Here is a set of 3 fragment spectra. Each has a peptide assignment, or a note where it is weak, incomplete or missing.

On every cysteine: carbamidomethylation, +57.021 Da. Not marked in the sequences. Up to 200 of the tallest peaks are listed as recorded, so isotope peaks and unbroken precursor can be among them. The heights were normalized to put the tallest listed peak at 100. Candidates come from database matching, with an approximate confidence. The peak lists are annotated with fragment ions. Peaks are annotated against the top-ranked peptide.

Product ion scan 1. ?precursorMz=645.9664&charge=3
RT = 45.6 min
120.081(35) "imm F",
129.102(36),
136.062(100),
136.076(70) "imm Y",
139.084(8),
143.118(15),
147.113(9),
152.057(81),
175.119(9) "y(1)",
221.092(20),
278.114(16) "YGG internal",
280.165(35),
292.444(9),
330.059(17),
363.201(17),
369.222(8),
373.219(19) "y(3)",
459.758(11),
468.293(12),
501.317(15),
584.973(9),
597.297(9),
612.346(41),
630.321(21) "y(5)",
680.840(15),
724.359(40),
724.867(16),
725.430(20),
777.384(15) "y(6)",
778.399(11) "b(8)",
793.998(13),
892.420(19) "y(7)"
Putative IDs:
  KYGGISTAS[+79.9663]VDFEQPTR | 50%
  KY[+79.9663]GGISTASVDFEQPTR | 20%
  KYGGIS[+79.9663]TASVDFEQPTR | 10%
  KYGGIST[+79.9663]ASVDFEQPTR | 5%

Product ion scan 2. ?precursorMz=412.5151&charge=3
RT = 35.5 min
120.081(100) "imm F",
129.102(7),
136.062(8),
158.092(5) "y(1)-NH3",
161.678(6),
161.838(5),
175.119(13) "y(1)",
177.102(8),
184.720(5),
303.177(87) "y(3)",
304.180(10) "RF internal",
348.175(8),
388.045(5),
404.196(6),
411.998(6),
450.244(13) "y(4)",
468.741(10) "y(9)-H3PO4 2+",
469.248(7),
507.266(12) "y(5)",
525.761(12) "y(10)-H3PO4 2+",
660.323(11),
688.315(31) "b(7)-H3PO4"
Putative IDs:
  SNRFS[+79.9663]GGFGAR | 85%
  S[+79.9663]NRFSGGFGAR | 15%
Monoisotopic mass: 1234.5244 Da; Share of listed intensity explained: 78%; Order taken from the database: S1-G6, G9-A10

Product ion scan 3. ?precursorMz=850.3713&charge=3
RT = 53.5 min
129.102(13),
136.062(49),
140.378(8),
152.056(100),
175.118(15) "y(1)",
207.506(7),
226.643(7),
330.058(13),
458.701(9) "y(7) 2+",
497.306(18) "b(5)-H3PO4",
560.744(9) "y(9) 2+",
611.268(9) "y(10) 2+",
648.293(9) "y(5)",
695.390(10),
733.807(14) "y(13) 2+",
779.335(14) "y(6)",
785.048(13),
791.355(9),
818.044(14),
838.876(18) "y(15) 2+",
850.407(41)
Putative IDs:
  KLTAT[+79.9663]PT[+79.9663]PLGGMTGFHMQTEDR | 75%
  KLT[+79.9663]ATPT[+79.9663]PLGGMTGFHMQTEDR | 15%

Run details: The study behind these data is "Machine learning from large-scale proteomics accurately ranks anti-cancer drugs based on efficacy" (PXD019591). The sample comes from Homo sapiens. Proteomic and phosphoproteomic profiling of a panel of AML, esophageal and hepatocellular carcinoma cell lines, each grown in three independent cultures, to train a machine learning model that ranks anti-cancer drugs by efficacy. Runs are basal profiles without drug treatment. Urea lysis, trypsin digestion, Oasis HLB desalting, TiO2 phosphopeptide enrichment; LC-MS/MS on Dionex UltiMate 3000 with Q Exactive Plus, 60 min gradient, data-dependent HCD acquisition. Sample details: material: cancer cell line. Digest: trypsin. Peptides were fragmented with HCD and the spectra were recorded on Q Exactive Plus.